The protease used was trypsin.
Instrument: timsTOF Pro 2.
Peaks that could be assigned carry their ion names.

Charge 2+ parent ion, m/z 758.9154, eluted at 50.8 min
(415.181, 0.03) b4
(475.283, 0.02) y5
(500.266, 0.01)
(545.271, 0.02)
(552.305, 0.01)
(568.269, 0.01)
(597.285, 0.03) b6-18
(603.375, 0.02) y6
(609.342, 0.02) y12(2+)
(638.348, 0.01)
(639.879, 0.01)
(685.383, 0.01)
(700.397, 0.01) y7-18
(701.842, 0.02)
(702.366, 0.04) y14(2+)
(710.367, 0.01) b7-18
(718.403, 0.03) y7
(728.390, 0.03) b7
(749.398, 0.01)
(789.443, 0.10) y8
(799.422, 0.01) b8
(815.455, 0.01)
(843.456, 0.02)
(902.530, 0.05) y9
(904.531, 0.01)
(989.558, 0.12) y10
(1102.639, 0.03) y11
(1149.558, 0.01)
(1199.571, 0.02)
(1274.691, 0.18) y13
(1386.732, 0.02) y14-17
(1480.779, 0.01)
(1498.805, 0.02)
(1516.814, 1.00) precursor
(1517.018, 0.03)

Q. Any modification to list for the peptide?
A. Nope.

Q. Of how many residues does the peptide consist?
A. Peptide length = 15 residues.

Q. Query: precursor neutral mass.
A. From (m/z − 1.00728) × 2 we get 1515.816 Da.

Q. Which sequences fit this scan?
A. LEGDLSLADKGVTAK
Est. probability: 0.99

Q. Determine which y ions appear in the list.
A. y5, y6, y7, y8, y9, y10, y11, y12, y13 and y14.

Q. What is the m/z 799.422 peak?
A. The ion b8 accounts for m/z 799.422: the first 8 residues (LEGDLSLA), charge 1+.

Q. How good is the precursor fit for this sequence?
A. theoretical_mz=758.9145; error=+1.2 ppm.